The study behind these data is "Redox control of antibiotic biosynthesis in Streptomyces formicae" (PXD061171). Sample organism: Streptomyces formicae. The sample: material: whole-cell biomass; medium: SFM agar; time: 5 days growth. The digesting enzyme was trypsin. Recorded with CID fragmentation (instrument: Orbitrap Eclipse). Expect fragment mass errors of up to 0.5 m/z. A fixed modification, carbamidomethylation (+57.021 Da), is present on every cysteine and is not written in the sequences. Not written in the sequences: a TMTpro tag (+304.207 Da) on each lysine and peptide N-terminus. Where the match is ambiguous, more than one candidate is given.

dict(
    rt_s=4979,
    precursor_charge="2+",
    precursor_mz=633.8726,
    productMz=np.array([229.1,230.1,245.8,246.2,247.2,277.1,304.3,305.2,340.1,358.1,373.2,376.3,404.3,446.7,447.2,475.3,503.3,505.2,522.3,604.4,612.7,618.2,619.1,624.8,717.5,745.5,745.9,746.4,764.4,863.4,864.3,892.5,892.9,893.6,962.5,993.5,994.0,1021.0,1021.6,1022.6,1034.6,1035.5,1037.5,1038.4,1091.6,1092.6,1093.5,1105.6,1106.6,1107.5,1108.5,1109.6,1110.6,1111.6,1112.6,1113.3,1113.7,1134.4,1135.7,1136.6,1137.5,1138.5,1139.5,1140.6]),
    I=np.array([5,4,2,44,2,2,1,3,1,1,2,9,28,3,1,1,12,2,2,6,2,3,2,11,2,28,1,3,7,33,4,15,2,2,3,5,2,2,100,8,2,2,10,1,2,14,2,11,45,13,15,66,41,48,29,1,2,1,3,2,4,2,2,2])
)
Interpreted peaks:
  229.1 y2-17
  246.2 y2
  376.3 a1
  404.3 b1
  503.3 b2
  505.2 y4-17
  604.4 a3
  618.2 y5-17
  624.8 p-18^2
  745.5 b4
  764.4 y6
  863.4 y7
  864.3 y7 M+1
  892.5 b5
  993.5 a6
  1021.6 b6
  1022.6 b6 M+1
  1092.6 b7
  1093.5 b7 M+1
Sequences that fit:
#1 VVELFEAR [99%]
Error: +0.2 ppm
Backbone bonds with an ion: 6 of 7
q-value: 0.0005
Taxon: Streptomyces formicae
Stretches of unproven order: E3-L4